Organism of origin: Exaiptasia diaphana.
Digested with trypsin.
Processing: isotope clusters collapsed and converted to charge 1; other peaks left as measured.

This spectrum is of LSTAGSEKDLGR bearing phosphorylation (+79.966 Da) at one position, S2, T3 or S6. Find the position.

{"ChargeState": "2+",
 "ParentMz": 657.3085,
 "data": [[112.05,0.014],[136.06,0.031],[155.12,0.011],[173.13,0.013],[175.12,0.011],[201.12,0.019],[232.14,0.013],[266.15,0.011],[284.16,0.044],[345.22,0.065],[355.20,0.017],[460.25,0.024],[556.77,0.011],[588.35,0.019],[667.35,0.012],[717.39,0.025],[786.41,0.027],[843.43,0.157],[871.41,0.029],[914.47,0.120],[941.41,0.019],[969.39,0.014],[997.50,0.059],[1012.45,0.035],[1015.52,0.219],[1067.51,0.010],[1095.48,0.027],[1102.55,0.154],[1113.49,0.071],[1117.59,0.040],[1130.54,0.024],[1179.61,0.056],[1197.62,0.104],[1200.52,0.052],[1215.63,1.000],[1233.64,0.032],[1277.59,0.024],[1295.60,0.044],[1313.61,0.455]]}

S6 accounts for y8 at 941.41 and y9 at 1012.45, which T3 cannot do. S6 fits b2 at 201.12, y9 at 1012.45 and y10 at 1113.49; the alternative, S2, fails to. The modification is assigned to S6: LSTAGS[Phospho]EKDLGR.

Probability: 0.99
Peaks accounted for: 173.13 [a2] | 175.12 [y1] | 201.12 [b2] | 232.14 [y2] | 284.16 [b3-H2O] | 345.22 [y3] | 355.20 [b4-H2O] | 460.25 [y4] | 588.35 [y5] | 717.39 [y6] | 786.41 [y7-H3PO4] | 843.43 [y8-H3PO4] | 871.41 [b9-H3PO4] | 914.47 [y9-H3PO4] | 941.41 [y8] | 969.39 [b9] | 1012.45 [y9] | 1015.52 [y10-H3PO4] | 1095.48 [y10-H2O] | 1102.55 [y11-H3PO4] | 1113.49 [y10] | 1200.52 [y11] | 1313.61 [precursor]